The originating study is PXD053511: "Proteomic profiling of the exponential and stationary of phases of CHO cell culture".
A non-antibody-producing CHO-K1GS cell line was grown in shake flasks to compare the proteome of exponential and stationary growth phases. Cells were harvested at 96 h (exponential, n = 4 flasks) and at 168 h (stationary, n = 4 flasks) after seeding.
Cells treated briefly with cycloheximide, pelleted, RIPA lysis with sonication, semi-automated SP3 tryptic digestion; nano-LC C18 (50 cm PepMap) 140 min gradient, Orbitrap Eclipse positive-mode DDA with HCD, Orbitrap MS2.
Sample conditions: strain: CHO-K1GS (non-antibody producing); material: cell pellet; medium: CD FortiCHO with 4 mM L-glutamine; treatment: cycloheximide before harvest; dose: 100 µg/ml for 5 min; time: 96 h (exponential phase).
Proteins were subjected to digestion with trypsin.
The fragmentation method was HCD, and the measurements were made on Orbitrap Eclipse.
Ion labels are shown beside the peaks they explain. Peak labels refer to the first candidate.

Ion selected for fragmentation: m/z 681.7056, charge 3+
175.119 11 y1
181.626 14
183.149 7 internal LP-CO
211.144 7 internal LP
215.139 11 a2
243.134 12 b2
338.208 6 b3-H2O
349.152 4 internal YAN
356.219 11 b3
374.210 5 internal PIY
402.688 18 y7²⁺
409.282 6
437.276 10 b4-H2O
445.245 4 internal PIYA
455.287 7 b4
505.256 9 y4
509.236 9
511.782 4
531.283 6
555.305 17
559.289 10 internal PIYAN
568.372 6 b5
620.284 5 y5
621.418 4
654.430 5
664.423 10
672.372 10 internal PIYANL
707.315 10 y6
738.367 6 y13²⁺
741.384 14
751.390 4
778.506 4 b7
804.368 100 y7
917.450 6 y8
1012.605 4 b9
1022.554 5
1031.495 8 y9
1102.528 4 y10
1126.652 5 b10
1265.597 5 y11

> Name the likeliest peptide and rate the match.
#1 ELLVLPIYANLPSDMQAR - 99%

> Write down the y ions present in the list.
y1, y4, y5, y6, y7, y8, y9, y10, y11 and y13.

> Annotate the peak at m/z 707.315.
The peak at m/z 707.315 comes from y6, that is, the last 6 residues (SDMQAR), charge 1+.